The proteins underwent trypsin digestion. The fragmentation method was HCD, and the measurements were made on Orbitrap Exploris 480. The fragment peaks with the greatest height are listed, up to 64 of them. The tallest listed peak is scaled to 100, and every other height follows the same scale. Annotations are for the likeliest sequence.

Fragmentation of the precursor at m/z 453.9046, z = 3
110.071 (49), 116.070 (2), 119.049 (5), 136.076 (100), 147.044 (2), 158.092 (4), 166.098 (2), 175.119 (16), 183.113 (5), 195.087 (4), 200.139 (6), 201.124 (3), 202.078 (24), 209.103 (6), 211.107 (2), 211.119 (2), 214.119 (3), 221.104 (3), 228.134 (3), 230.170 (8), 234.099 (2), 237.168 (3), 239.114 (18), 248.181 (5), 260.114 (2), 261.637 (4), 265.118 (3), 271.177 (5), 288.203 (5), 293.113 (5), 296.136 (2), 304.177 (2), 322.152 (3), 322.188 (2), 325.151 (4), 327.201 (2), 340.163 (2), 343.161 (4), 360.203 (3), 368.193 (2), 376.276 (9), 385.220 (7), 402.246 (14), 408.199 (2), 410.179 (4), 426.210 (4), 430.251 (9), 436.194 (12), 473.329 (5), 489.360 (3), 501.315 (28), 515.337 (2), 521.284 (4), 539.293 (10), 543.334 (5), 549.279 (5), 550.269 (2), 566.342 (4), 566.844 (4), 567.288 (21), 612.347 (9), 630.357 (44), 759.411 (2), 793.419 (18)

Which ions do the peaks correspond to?
175.119 y1+ | 288.203 y2+ | 402.246 y3+ | 501.315 y4+ | 630.357 y5+ | 793.419 y6+ | 239.114 b2+ | 340.163 b3+ | 567.288 b5+ | 158.092 y1-NH3+ | 271.177 y2-NH3+ | 385.220 y3-NH3+ | 612.347 y5-H2O+ | 221.104 b2-H2O+ | 322.152 b3-H2O+ | 436.194 b4-H2O+ | 549.279 b5-H2O+ | 211.119 a2+ | 539.293 a5+ | 200.139 internal NI-CO | 214.119 internal VN | 228.134 internal NI | 265.118 internal YE-CO | 293.113 internal YE | 325.151 internal EVN-H2O | 327.201 internal VNI | 343.161 internal EVN | 110.071 imm H | 136.076 imm Y

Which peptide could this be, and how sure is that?
HTTNIYEVNIR, 0.99

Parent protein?
1,4-alpha-glucan branching protein (EG352_09580, A0AAD0YSB8, Chryseobacterium indologenes), residues 35 to 45; number of other genes with the same peptide: 1.